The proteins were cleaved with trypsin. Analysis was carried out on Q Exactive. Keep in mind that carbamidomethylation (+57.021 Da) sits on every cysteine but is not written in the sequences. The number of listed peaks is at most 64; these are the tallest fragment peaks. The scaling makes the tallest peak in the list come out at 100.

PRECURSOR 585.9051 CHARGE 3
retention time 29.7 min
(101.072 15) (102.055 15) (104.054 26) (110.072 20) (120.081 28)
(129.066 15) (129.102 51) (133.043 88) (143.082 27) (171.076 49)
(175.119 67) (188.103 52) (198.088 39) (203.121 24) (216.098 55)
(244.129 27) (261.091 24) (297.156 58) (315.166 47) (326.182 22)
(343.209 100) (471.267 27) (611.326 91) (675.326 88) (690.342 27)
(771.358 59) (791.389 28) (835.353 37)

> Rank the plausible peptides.
  NTVMECDACGM(+15.99)QPAR, 0.99

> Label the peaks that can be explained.
101.072 Q immonium, 102.055 E immonium, 104.054 M immonium, 133.043 C(cam) immonium, 175.119 y1, 188.103 a2, 198.088 b2-H2O, 216.098 b2, 261.091 internal ME, 297.156 b3-H2O, 315.166 b3, 326.182 y3-NH3, 343.209 y3, 471.267 y4, 611.326 y6-CH4SO, 675.326 y6, 771.358 y7-CH4SO, 835.353 y7

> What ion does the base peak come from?
m/z 343.209 corresponds to y3, i.e. the last 3 residues (PAR), charge 1+.